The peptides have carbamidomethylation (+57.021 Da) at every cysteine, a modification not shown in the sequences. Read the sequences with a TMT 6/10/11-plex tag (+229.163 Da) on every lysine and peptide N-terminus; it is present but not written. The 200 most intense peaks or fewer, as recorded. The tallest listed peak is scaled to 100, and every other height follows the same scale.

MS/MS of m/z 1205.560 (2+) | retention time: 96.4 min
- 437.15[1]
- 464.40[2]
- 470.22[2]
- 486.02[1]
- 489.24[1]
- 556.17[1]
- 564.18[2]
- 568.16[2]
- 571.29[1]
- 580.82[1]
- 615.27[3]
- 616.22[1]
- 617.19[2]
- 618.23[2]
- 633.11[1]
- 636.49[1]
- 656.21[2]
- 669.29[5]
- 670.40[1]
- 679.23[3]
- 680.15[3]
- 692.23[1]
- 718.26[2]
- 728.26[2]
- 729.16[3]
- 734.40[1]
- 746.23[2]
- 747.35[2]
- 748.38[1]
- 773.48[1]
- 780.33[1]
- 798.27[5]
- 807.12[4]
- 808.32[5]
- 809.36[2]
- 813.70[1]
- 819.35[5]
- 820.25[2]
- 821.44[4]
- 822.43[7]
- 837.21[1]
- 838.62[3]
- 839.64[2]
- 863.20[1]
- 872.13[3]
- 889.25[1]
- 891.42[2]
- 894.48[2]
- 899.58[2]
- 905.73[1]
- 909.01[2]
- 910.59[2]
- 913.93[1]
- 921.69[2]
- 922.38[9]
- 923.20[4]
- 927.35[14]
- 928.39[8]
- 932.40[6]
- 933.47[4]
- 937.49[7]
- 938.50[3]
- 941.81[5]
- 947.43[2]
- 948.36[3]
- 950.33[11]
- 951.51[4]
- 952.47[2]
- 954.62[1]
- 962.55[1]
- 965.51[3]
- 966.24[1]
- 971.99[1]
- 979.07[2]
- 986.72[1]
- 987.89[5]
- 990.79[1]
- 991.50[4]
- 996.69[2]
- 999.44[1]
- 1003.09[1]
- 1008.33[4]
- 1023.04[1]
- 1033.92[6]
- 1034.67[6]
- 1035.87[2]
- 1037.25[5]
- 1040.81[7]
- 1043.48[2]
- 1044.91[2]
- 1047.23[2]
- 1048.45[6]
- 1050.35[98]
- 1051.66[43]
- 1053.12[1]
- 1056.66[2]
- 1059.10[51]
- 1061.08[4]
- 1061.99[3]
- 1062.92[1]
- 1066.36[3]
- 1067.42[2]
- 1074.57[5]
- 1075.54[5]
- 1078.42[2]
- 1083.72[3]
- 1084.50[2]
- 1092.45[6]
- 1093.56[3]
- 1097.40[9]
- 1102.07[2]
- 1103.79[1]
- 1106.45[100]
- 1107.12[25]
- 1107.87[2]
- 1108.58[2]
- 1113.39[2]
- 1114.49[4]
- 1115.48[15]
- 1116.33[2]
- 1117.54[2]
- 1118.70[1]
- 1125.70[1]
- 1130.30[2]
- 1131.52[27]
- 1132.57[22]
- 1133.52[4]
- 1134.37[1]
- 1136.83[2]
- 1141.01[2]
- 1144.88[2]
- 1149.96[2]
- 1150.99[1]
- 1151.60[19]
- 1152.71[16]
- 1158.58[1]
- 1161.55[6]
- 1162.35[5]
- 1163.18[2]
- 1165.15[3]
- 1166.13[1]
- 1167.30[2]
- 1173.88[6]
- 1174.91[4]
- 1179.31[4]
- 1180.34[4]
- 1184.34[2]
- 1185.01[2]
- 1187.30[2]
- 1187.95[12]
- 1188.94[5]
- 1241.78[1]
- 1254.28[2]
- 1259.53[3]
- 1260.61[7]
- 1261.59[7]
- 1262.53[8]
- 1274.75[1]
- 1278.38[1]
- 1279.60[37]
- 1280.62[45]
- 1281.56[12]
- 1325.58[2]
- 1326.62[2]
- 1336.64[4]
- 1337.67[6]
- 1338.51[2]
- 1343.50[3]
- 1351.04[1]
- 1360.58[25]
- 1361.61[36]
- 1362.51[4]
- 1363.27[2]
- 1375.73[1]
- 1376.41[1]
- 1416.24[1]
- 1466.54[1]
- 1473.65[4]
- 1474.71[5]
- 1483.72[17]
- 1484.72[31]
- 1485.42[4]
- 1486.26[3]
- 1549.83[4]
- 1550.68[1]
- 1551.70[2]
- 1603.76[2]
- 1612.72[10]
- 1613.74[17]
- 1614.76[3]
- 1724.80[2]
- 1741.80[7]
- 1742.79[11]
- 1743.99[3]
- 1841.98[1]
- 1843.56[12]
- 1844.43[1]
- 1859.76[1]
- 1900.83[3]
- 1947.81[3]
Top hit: AYSQEEITQGFEETGDTLY
Certainty: 0.99
Formula: C103[13C]4H157N22[15N]O40 | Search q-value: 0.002 | Protein match: Retinoic acid-induced protein 3 (GPRC5A, Q8NFJ5) | Species: Homo sapiens
Labelled peaks: y5+ 568.16; y6+ 669.29; y6+ iso1 670.40; y7+ 798.27; b5+ 808.32; b5+ iso1 809.36; y8+ 927.35; y8+ iso1 928.39; b6+ 937.49; b6+ iso1 938.50; b7+ 1050.35; y9+ 1074.57; y10-H2O+ 1113.39; y10+ 1131.52; y10+ iso1 1132.57; b8+ 1151.60; b8+ iso1 1152.71; y11+ 1259.53; b9-NH3+ 1262.53; b9+ 1279.60; b10+ 1336.64; y12-NH3+ 1343.50; y12+ 1360.58; y13+ 1473.65; b11+ 1483.72; b12+ 1612.72; b13-NH3+ 1724.80; b13+ 1741.80

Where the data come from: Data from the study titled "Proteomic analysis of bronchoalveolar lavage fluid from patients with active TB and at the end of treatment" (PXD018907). Species: Homo sapiens. Cleaved with trypsin. Spectra from Orbitrap Fusion Lumos, fragmentation method CID. Fragments were measured at unit resolution, so match them within 0.5 m/z.